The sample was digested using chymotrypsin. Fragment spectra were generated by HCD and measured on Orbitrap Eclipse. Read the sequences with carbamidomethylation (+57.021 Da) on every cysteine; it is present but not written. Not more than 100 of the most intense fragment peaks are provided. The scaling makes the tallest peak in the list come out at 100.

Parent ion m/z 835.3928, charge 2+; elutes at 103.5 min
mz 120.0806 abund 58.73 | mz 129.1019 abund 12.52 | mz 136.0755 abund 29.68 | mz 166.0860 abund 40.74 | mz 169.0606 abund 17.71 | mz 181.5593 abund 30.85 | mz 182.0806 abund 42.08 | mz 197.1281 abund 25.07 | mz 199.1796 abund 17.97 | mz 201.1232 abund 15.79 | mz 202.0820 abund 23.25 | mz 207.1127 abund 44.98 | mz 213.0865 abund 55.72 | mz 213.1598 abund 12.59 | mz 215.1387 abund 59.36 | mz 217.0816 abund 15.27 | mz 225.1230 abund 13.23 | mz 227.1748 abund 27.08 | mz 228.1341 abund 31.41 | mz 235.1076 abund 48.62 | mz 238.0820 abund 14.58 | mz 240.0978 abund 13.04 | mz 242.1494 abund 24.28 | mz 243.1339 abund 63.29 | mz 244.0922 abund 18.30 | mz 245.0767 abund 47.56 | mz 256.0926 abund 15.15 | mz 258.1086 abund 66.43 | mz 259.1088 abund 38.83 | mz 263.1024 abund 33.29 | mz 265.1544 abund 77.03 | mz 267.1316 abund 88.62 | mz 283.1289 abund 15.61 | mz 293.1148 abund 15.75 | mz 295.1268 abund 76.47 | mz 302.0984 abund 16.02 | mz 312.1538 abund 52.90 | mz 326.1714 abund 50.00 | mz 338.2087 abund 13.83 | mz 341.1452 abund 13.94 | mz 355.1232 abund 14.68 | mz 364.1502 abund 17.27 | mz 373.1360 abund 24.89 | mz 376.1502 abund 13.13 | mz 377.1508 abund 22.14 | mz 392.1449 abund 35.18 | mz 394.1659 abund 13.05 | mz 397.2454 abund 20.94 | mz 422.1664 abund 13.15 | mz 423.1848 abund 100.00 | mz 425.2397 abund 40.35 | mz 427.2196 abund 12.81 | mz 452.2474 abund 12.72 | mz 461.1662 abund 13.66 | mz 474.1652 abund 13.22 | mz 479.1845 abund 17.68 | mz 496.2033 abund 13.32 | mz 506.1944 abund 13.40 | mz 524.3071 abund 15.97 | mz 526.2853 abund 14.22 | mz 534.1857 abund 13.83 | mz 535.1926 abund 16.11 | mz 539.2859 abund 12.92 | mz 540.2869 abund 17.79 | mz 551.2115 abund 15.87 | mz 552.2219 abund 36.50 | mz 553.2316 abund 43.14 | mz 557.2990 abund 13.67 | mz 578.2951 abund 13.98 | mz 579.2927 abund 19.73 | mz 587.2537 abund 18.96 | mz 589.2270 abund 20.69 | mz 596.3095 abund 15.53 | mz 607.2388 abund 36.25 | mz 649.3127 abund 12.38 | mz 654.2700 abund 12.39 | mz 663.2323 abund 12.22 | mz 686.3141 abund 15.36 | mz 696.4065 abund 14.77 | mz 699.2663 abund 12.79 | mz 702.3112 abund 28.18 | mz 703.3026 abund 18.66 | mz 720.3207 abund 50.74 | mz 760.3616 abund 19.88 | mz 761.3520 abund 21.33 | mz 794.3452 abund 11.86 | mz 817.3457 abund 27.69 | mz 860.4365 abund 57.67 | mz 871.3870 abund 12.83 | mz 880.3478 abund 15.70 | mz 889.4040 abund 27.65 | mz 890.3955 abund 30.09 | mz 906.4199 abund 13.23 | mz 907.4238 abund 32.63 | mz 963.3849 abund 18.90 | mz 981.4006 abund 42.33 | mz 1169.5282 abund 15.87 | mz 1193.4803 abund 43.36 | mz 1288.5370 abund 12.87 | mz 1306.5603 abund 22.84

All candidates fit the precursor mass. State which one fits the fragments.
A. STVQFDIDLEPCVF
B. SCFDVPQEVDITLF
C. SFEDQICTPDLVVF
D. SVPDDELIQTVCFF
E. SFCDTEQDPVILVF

(C)
Matched b and y fragment ions: 3 for A, 2 for B, 10 for C, 1 for D and 3 for E.

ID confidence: 99%
Annotated peaks: 120.0806 imm. F, 166.0860 y1, 207.1127 a2, 235.1076 b2, 265.1544 y2, 326.1714 internal PDL, 355.1232 internal EDQ-H2O, 364.1502 b3, 373.1360 internal EDQ, 392.1449 internal FED, 425.2397 internal PDLV, 427.2196 internal TPDL, 461.1662 b4-H2O, 474.1652 internal CTPD, 524.3071 internal PDLVV, 589.2270 b5-H2O, 607.2388 b5, 702.3112 b6-H2O, 720.3207 b6, 880.3478 b7, 963.3849 b8-H2O, 981.4006 b8, 1193.4803 b10, 1306.5603 b11